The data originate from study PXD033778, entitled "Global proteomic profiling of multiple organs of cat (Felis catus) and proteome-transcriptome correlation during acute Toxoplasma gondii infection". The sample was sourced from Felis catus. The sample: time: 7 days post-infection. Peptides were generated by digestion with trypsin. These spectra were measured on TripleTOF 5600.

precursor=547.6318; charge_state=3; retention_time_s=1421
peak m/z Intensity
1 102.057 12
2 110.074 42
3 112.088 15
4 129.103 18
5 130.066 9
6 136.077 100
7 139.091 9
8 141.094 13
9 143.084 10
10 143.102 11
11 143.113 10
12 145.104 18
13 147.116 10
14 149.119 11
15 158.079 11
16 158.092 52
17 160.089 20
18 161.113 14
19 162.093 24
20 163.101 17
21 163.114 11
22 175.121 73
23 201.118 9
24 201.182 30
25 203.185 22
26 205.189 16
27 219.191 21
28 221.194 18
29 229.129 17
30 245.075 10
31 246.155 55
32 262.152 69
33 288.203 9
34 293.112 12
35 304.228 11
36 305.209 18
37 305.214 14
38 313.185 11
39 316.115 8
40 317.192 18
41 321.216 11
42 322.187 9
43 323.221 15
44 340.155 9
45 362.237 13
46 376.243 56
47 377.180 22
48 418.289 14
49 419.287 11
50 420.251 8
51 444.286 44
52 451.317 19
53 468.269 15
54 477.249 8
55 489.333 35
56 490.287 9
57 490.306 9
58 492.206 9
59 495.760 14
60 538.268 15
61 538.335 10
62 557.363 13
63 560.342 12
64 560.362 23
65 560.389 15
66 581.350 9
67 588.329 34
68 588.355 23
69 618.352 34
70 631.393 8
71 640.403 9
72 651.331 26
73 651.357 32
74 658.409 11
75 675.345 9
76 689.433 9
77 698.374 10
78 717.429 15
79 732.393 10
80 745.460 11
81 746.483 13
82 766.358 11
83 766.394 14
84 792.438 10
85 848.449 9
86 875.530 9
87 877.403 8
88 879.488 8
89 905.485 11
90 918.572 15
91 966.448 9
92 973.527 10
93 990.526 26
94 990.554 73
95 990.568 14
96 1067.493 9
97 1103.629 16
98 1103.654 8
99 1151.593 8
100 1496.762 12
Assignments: 175.121 (y1), 246.155 (y2), 538.268 (y4), 651.357 (y5), 766.358 (y6), 966.448 (y8), 1067.493 (y9), 746.483 (b4), 875.530 (b5), 990.554 (b6), 1103.629 (b7), 698.374 (b9^2+), 158.092 (y1-NH3), 229.129 (y2-NH3), 877.403 (y7-H2O), 557.363 (b2-NH3), 658.409 (b3-NH3), 973.527 (b6-NH3), 316.115 (AED internal), 112.088 (imm R-NH3), 136.077 (imm Y), 305.214 (tag ion)
Interpretation: [+304.2054]-RLTAEDLYEAR
ID confidence: 99%
Elemental formula: C64[13C]7H117N20[15N]O23
Calculated mass: 1639.8836 Da
Bonds covered: 8 of 10
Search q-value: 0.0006
Organism: Felis catus
Neutral mass: 1639.874 Da